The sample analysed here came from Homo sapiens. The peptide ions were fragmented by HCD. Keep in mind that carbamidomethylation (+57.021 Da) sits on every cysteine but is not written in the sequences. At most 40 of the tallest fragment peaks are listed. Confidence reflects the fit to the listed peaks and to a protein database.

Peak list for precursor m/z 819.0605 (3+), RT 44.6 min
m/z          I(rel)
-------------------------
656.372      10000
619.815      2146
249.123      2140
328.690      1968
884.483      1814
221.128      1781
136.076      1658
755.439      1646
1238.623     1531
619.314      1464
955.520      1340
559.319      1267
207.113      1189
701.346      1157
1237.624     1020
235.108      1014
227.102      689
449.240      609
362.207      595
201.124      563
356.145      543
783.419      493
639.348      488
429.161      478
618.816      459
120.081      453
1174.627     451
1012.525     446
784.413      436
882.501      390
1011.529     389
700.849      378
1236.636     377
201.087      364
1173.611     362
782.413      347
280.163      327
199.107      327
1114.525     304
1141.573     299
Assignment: TFISPSEDFSSSSQAEVPPSLSR (confidence 0.90)
Formula: C106H163N27O40; Calculated monoisotopic mass: 2454.1551 Da; Cleavages seen: 8 of 22; From protein: HAUS augmin-like complex subunit 8 (HAUS8, Q9BT25); Residues the ladder does not order: T1-F2, P5-Q14, P19-R23
Explained peaks: imm. F at 120.08, int. AE at 201.09, int. IS at 201.12, int. FS-28 at 207.11, a2 at 221.13, int. FS at 235.11, b2 at 249.12, y5^2 at 280.16, y6^2 at 328.69, b3 at 362.21, int. PSED at 429.16, b4 at 449.24, y5 at 559.32, y6-17 at 639.35, y6 at 656.37, y7 at 755.44, y8 at 884.48, y9 at 955.52